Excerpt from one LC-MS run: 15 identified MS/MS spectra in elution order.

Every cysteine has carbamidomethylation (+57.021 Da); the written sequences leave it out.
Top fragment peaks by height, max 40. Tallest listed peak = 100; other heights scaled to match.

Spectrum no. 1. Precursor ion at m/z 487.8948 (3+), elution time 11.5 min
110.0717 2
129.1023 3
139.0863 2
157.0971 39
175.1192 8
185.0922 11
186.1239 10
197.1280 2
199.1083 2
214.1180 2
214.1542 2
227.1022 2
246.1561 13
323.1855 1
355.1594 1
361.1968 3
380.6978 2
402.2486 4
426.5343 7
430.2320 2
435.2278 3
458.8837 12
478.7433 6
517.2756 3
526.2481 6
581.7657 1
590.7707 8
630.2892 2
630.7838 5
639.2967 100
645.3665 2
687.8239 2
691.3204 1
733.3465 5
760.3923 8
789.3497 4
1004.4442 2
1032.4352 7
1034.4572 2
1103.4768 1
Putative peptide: SPPEQYRDNEAR
Certainty: 99%
Calculated monoisotopic mass: 1460.6644 Da
Intensity explained: 76%
Cleavages seen: 6 of 11
Order taken from the database: Q5-E10
Peak identities:
- a2+, 157.10
- y1+, 175.12
- b2+, 185.09
- PE-CO internal, 199.11
- PE internal, 227.10
- y2+, 246.16
- PEQ internal, 355.16
- y10+++, 426.53
- y11+++, 458.88
- y8++, 526.25
- y9-H2O++, 581.77
- y9++, 590.77
- y10-H2O++, 630.29
- y10-NH3++, 630.78
- y10++, 639.30
- y11++, 687.82
- PEQYRD internal, 789.35
- y8-NH3+, 1034.46
Further peaks fit a co-eluting peptide: NVDKDLGGR (2+, m/z 487.26): b2+ 214.12, y4+ 402.25, y5+ 517.28, y6+ 645.37, y7+ 760.39

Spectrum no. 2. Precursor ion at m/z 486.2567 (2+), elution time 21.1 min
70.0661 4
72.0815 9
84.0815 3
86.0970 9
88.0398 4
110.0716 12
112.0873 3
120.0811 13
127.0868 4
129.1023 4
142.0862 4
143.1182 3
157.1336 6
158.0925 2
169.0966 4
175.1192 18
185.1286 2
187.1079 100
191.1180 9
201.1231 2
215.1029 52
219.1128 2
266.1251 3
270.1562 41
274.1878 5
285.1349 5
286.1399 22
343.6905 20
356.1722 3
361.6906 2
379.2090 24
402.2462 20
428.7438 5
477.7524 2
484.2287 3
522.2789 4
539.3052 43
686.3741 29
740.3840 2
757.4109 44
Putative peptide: DVAFHQVR
Certainty: 99%
Calculated monoisotopic mass: 970.4985 Da
Intensity explained: 91%
Cleavages seen: 7 of 7
Order taken from the database: none
Peak identities:
- immonium V, 72.08
- a1+, 88.04
- immonium H, 110.07
- immonium R-NH3, 112.09
- immonium F, 120.08
- y1-NH3+, 158.09
- y1+, 175.12
- a2+, 187.11
- AF-CO internal, 191.12
- b2+, 215.10
- AF internal, 219.11
- HQ internal, 266.13
- y4++, 270.16
- y2+, 274.19
- FH internal, 285.13
- b3+, 286.14
- y5++, 343.69
- AFH internal, 356.17
- y6++, 379.21
- y3+, 402.25
- y7++, 428.74
- AFHQ internal, 484.23
- y4-NH3+, 522.28
- y4+, 539.31
- y5+, 686.37
- y6-NH3+, 740.38
- y6+, 757.41

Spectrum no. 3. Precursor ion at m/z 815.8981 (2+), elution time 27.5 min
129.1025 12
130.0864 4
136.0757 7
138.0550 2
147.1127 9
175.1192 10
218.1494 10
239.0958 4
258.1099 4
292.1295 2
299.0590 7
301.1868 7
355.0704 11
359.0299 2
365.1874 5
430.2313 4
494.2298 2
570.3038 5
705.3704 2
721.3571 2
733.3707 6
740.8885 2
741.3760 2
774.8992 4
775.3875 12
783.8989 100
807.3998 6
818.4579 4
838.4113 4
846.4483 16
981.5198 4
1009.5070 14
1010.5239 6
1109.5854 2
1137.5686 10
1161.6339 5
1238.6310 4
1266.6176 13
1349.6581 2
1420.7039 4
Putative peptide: RLGNEYLYQEM(+15.99)AK
Certainty: 99%
Calculated monoisotopic mass: 1629.7821 Da
Intensity explained: 74%
Cleavages seen: 8 of 12
Order taken from the database: R1-E5
Peak identities:
- y1-H2O+, 129.10
- y1-NH3+, 130.09
- immonium Y, 136.08
- y1+, 147.11
- y2+, 218.15
- y3-CH4SO+, 301.19
- y3+, 365.19
- y4-CH4SO+, 430.23
- y4+, 494.23
- b5+, 570.30
- a6+, 705.37
- y6-CH4SO+, 721.36
- b6+, 733.37
- prec-CH4SO++, 783.90
- prec-NH3++, 807.40
- a7+, 818.46
- b7+, 846.45
- a8+, 981.52
- b8+, 1009.51
- b9+, 1137.57
- b10+, 1266.62
- b11-CH4SO+, 1349.66

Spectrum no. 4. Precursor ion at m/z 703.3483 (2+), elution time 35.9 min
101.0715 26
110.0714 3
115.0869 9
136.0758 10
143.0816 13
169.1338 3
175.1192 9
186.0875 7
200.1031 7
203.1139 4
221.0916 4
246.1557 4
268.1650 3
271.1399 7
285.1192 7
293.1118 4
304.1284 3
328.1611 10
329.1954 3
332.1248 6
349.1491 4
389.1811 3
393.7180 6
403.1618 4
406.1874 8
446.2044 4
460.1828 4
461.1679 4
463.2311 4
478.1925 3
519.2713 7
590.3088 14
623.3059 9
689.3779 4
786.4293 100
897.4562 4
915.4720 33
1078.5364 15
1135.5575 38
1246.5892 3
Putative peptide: AAQGYEPVALCAR
Certainty: 99%
Calculated monoisotopic mass: 1404.6820 Da
Intensity explained: 87%
Cleavages seen: 11 of 12
Order taken from the database: none
Peak identities:
- immonium Q, 101.07
- a2+, 115.09
- immonium Y, 136.08
- b2+, 143.08
- y1+, 175.12
- QG internal, 186.09
- AQ internal, 200.10
- GY internal, 221.09
- y2+, 246.16
- PVA internal, 268.17
- b3+, 271.14
- YE internal, 293.11
- b4+, 328.16
- QGY internal, 349.15
- y7++, 393.72
- y3+, 406.19
- QGYE internal, 478.19
- y4+, 519.27
- y5+, 590.31
- y11-H2O++, 623.31
- y6+, 689.38
- y7+, 786.43
- y8-H2O+, 897.46
- y8+, 915.47
- y9+, 1078.54
- y10+, 1135.56
- y11-NH3+, 1246.59

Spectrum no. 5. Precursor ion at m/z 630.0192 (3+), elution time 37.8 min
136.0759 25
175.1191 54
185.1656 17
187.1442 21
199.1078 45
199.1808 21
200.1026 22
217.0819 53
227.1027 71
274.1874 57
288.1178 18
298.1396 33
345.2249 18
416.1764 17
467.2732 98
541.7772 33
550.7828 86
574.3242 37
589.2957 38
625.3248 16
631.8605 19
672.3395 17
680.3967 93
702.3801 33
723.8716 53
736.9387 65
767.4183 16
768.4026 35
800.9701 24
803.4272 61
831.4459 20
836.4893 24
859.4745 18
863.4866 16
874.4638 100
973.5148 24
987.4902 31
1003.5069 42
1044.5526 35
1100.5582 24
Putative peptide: TDAQLVLVDTPGLHRPR
Certainty: 90%
Calculated monoisotopic mass: 1887.0326 Da
Intensity explained: 32%
Cleavages seen: 7 of 16
Order taken from the database: T1-D2, V6-L7, V8-D9, T10-P16
Peak identities:
- y1+, 175.12
- b2+, 217.08
- b3+, 288.12
- b4+, 416.18
- y8++, 467.27
- y10++, 574.32
- y12++, 680.40
- y13++, 736.94
- y14++, 800.97
- y15++, 836.49
Further peaks fit a co-eluting peptide: GTPEATLEDVAR (2+, m/z 629.82): y3+ 345.22, y5+ 589.30, y6+ 702.38, y7+ 803.43, y8+ 874.46, y9+ 1003.51, y10+ 1100.56

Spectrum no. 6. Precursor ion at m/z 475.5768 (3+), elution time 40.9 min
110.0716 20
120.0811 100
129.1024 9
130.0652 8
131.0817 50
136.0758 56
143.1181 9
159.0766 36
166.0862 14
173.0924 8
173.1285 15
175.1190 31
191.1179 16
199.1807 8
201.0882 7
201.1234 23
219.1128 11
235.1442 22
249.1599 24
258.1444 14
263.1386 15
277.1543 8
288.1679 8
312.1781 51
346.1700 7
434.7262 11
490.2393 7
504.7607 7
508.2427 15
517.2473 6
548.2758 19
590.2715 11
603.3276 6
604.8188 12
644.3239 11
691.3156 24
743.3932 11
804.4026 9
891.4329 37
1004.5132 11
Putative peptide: SAVYLSLTYDHR
Certainty: 99%
Calculated monoisotopic mass: 1423.7096 Da
Intensity explained: 60%
Cleavages seen: 9 of 11
Order taken from the database: S1-A2, Y9-D10
Peak identities:
- immonium H, 110.07
- a2+, 131.08
- immonium Y, 136.08
- b2+, 159.08
- LS-CO internal, 173.13
- y1+, 175.12
- LS internal, 201.12
- VY-CO internal, 235.14
- YL-CO internal, 249.16
- b3+, 258.14
- VY internal, 263.14
- YL internal, 277.15
- y2+, 312.18
- y4+, 590.27
- y5+, 691.32
- y6+, 804.40
- y7+, 891.43
- y8+, 1004.51

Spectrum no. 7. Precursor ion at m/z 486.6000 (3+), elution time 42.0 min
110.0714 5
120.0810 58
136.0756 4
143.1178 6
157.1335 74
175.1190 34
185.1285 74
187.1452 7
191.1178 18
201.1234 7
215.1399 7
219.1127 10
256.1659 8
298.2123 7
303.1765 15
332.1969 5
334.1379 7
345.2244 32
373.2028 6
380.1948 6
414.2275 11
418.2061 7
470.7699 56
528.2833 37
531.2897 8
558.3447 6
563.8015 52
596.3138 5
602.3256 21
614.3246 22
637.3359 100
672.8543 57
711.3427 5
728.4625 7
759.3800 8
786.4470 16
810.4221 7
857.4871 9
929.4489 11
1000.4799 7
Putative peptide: LAFADLGRPGDVAR
Certainty: 99%
Calculated monoisotopic mass: 1456.7787 Da
Intensity explained: 78%
Cleavages seen: 9 of 13
Order taken from the database: G7-R8, P9-D11, V12-A13
Peak identities:
- immonium F, 120.08
- a2+, 157.13
- y1+, 175.12
- b2+, 185.13
- AF-CO internal, 191.12
- AF internal, 219.11
- b3+, 332.20
- FAD internal, 334.14
- y3+, 345.22
- y8++, 414.23
- y9++, 470.77
- y10++, 528.28
- y11++, 563.80
- y6-H2O+, 596.31
- y6+, 614.32
- y12++, 637.34
- y13++, 672.85
- y8-NH3+, 810.42
Further peaks fit a co-eluting peptide: IALAALDAGR (2+, m/z 485.79): b3+ 298.21, y3+ 303.18, y4+ 418.21, y5+ 531.29, y6+ 602.33, y8+ 786.45, y9+ 857.49

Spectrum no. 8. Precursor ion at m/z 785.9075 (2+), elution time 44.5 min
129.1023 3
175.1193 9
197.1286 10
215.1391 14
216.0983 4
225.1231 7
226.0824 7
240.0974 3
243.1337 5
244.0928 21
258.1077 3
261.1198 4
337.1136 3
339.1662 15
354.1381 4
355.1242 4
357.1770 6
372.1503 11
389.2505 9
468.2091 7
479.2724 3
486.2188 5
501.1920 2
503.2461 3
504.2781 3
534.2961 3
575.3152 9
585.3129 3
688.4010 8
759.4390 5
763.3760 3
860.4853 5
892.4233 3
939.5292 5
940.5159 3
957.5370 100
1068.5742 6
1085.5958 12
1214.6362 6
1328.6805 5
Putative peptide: EINEQPTALADTLR
Certainty: 99%
Calculated monoisotopic mass: 1569.7999 Da
Intensity explained: 89%
Cleavages seen: 11 of 13
Order taken from the database: E1-I2, T12-L13
Peak identities:
- y1+, 175.12
- a2+, 215.14
- NE-CO internal, 216.10
- b2-H2O+, 225.12
- NE-H2O internal, 226.08
- EQ-H2O internal, 240.10
- b2+, 243.13
- NE internal, 244.09
- EQ internal, 258.11
- b3-H2O+, 339.17
- NEQ-H2O internal, 354.14
- b3+, 357.18
- NEQ internal, 372.15
- y3+, 389.25
- b4-H2O+, 468.21
- y9++, 479.27
- b4+, 486.22
- y4+, 504.28
- y10-H2O++, 534.30
- y5+, 575.32
- y6+, 688.40
- y7+, 759.44
- y8+, 860.49
- y9-H2O+, 939.53
- y9-NH3+, 940.52
- y9+, 957.54
- y10-NH3+, 1068.57
- y10+, 1085.60
- y11+, 1214.64
- y12+, 1328.68

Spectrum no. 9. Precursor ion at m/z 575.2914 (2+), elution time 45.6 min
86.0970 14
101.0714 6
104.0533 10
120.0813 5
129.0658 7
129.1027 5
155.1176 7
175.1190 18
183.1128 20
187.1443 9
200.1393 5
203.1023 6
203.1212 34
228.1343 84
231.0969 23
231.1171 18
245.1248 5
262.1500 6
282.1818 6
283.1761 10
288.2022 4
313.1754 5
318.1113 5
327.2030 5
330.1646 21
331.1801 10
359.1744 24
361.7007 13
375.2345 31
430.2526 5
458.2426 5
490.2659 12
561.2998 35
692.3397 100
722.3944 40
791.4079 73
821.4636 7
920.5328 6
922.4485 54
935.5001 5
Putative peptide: GAVMVMADLSR
Certainty: 99%
Calculated monoisotopic mass: 1148.5682 Da
Intensity explained: 73%
Cleavages seen: 9 of 10
Order taken from the database: G1-A2
Peak identities:
- immonium L/I, 86.10
- a2+, 101.07
- immonium M, 104.05
- b2+, 129.07
- y1+, 175.12
- a3+, 200.14
- VM-CO internal, 203.12
- b3+, 228.13
- VM internal, 231.12
- y2-NH3+, 245.12
- y2+, 262.15
- MAD internal, 318.11
- a4+, 331.18
- b4+, 359.17
- y3+, 375.23
- b5+, 458.24
- y4+, 490.27
- y5+, 561.30
- y6+, 692.34
- y7+, 791.41
- y8+, 922.45

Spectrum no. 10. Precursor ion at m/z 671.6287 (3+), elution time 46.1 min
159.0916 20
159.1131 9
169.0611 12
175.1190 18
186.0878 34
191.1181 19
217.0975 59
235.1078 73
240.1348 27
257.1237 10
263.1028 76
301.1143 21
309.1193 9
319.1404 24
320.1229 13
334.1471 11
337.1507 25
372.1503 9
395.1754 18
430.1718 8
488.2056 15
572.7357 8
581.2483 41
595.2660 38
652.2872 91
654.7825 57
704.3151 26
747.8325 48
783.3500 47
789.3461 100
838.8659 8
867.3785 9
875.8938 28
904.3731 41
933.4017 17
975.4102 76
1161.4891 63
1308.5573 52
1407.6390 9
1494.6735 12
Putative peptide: FDGQASVFWADHGPCYR
Certainty: 99%
Calculated monoisotopic mass: 2011.8635 Da
Intensity explained: 83%
Cleavages seen: 14 of 16
Order taken from the database: P14-Y16
Peak identities:
- immonium W, 159.09
- y1+, 175.12
- GQ internal, 186.09
- a2+, 235.11
- GQA internal, 257.12
- b2+, 263.10
- DGQ internal, 301.11
- b3+, 320.12
- DGQA internal, 372.15
- y6++, 395.18
- b4-H2O+, 430.17
- y8++, 488.21
- y9-NH3++, 572.74
- y9++, 581.25
- y4+, 595.27
- y5+, 652.29
- y10++, 654.78
- y11++, 704.32
- y12++, 747.83
- y13++, 783.35
- y6+, 789.35
- y14-NH3++, 838.87
- y15-NH3++, 867.38
- y15++, 875.89
- y7+, 904.37
- y16++, 933.40
- y8+, 975.41
- y9+, 1161.49
- y10+, 1308.56

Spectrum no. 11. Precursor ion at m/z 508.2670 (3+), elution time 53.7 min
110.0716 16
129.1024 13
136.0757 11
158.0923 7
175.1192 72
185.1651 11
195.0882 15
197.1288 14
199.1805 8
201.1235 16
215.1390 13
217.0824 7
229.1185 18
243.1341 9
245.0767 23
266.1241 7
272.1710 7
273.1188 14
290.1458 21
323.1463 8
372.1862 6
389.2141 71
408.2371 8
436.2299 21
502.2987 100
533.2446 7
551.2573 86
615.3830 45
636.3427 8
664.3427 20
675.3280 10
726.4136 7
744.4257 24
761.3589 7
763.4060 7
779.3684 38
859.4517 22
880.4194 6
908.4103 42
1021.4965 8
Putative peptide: HGAGLDLDELLVDR
Certainty: 99%
Calculated monoisotopic mass: 1521.7787 Da
Intensity explained: 90%
Cleavages seen: 12 of 13
Order taken from the database: H1-G2
Peak identities:
- immonium H, 110.07
- y1-NH3+, 158.09
- y1+, 175.12
- b2+, 195.09
- LD-CO internal, 201.12
- EL-CO internal, 215.14
- DE-CO internal, 217.08
- LD internal, 229.12
- EL internal, 243.13
- DE internal, 245.08
- b3+, 266.12
- y2-NH3+, 273.12
- y2+, 290.15
- b4+, 323.15
- y3-NH3+, 372.19
- y3+, 389.21
- a5+, 408.24
- b5+, 436.23
- y4+, 502.30
- b6-H2O+, 533.24
- b6+, 551.26
- y5+, 615.38
- a7+, 636.34
- b7+, 664.34
- y6-H2O+, 726.41
- y6+, 744.43
- b8-H2O+, 761.36
- b8+, 779.37
- y7+, 859.45
- a9+, 880.42
- b9+, 908.41
- b10+, 1021.50

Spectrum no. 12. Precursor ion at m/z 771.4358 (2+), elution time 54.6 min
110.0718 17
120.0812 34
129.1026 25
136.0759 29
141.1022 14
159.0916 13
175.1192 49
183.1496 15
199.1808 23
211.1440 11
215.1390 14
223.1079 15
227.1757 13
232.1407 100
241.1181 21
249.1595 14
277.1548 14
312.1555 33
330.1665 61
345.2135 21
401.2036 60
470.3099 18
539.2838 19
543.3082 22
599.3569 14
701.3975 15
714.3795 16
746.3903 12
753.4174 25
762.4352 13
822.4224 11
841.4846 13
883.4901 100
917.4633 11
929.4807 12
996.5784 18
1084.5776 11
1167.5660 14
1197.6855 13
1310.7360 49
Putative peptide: LLTEIRDLLAGDGR
Certainty: 90%
Calculated monoisotopic mass: 1540.8573 Da
Intensity explained: 30%
Cleavages seen: 5 of 13
Order taken from the database: T3-E4, I5-D7, L8-D12
Peak identities:
- y1+, 175.12
- a2+, 199.18
- b2+, 227.18
- y2+, 232.14
- y10++, 543.31
- y7+, 701.40
- prec-H2O++, 762.44
- b7+, 841.48
- b12+, 1310.74

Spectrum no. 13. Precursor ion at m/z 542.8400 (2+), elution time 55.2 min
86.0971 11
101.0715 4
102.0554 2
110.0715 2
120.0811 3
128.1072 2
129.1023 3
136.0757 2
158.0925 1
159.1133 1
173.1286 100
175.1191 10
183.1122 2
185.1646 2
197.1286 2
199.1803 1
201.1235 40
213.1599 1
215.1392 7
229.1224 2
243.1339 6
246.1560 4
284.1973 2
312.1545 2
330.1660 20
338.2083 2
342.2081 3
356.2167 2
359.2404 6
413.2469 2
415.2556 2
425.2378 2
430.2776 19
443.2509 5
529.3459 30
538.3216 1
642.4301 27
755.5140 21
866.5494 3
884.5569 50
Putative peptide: TVELLVALAR
Certainty: 99%
Calculated monoisotopic mass: 1083.6652 Da
Intensity explained: 94%
Cleavages seen: 8 of 9
Order taken from the database: T1-V2
Peak identities:
- immonium L/I, 86.10
- immonium E, 102.06
- y1-NH3+, 158.09
- a2+, 173.13
- y1+, 175.12
- b2-H2O+, 183.11
- LV-CO internal, 185.16
- b2+, 201.12
- LV internal, 213.16
- EL-CO internal, 215.14
- EL internal, 243.13
- y2+, 246.16
- LVA internal, 284.20
- b3-H2O+, 312.15
- b3+, 330.17
- ELL-H2O internal, 338.21
- ELL internal, 356.22
- y3+, 359.24
- y4-NH3+, 413.25
- a4+, 415.26
- b4-H2O+, 425.24
- y4+, 430.28
- b4+, 443.25
- y5+, 529.35
- b5-H2O+, 538.32
- y6+, 642.43
- y7+, 755.51
- y8-H2O+, 866.55
- y8+, 884.56

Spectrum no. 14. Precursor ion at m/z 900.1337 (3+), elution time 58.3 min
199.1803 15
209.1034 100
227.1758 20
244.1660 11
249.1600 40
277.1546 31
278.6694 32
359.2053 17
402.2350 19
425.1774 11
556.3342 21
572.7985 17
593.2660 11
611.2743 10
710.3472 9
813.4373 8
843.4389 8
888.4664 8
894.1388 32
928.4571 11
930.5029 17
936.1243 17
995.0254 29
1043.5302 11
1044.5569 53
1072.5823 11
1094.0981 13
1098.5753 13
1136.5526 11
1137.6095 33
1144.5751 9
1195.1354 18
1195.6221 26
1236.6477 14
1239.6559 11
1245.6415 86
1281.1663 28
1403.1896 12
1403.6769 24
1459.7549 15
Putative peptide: HATDSVVEAAAIVALVESAYRGEPSR
Certainty: 90%
Calculated monoisotopic mass: 2697.3722 Da
Intensity explained: 49%
Cleavages seen: 8 of 25
Order taken from the database: T3-D4, A9-E23, P24-R26
Peak identities:
- b2+, 209.10
- y3+, 359.21
- b4+, 425.18
- b6-H2O+, 593.27
- b6+, 611.27
- b7+, 710.35
- y18++, 930.50
- y19++, 995.03
- y20++, 1044.56
- y21++, 1094.10
- y22++, 1137.61
- y24-H2O++, 1236.65
- y24++, 1245.64
- y25++, 1281.17

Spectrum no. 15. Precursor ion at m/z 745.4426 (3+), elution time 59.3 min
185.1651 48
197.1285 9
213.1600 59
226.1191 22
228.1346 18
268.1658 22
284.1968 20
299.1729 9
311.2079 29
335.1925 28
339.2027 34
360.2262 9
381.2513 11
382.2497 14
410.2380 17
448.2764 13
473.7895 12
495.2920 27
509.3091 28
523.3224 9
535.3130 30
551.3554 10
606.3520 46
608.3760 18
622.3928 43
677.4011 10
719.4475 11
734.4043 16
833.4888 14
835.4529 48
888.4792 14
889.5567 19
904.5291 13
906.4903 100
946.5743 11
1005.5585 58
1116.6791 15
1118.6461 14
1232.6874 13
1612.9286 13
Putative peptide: IVAPAGIPVALNLVATQASLSTK
Certainty: 99%
Calculated monoisotopic mass: 2233.3046 Da
Intensity explained: 84%
Cleavages seen: 17 of 22
Order taken from the database: I1-V2, A5-G6, V9-A10, S21-K23
Peak identities:
- a2+, 185.17
- PV internal, 197.13
- b2+, 213.16
- PAG internal, 226.12
- LN internal, 228.13
- VAP internal, 268.17
- b3+, 284.20
- ALN internal, 299.17
- y3+, 335.19
- VAPA internal, 339.20
- b4+, 381.25
- y4+, 448.28
- PVALN internal, 495.29
- b6+, 509.31
- y5+, 535.31
- y6+, 606.35
- PVALNL internal, 608.38
- b7+, 622.39
- b8+, 719.45
- y7+, 734.40
- y8+, 835.45
- y9-H2O+, 888.48
- b10+, 889.56
- y9+, 906.49
- y10+, 1005.56
- b12+, 1116.68
- y11+, 1118.65
- y12+, 1232.69
- y16+, 1612.93

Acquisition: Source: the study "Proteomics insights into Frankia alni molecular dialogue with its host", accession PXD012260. Species: Frankia alni ACN14a. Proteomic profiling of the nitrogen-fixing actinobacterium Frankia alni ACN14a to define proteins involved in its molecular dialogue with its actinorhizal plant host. Proteins briefly run into SDS-PAGE, excised as a single band, trypsin-digested; peptides analysed by nanoLC-MS/MS on a Q Exactive HF. Sample conditions: strain: ACN14a. Protease used: trypsin.